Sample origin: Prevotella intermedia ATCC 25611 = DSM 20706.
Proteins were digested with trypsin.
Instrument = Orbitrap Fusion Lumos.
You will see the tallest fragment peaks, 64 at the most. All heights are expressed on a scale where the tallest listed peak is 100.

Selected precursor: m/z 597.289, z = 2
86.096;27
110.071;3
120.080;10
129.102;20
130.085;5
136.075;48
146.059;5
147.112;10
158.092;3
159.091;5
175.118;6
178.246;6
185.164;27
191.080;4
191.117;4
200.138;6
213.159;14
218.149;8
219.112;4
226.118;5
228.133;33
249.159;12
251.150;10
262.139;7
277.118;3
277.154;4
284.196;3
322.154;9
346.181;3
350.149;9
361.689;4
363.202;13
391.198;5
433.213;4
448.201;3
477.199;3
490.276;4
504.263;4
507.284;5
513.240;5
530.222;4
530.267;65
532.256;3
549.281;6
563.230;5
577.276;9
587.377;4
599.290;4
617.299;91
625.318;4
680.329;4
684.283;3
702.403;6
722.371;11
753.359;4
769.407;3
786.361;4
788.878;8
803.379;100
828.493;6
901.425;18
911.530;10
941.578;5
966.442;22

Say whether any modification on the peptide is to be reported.
The answer is no.

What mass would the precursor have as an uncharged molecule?
Applying (m/z − 1.00728) × 2 yields 1192.563 Da.

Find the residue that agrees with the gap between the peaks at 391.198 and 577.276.
The separation is 186.078, consistent with tryptophan (W) at residue mass 186.079.

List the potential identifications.
1. GGLYWSPSGNR | 99%

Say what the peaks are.
y1 at 175.118 | y3 at 346.181 | y4 at 433.213 | y5 at 530.267 | y6 at 617.299 | y7 at 803.379 | y8 at 966.442 | b3 at 228.133 | b4 at 391.198 | b5 at 577.276 | y1-17 at 158.092 | y5-17 at 513.240 | y6-18 at 599.290 | a3 at 200.138 | a4 at 363.202 | a5 at 549.281 | int LY-28 at 249.159 | int LY at 277.154 | int YW-28 at 322.154 | int YW at 350.149 | imm L/I at 86.096 | imm Y at 136.075 | imm W at 159.091

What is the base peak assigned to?
Identity of m/z 803.379: y7 - the last 7 residues (WSPSGNR), charge 1+.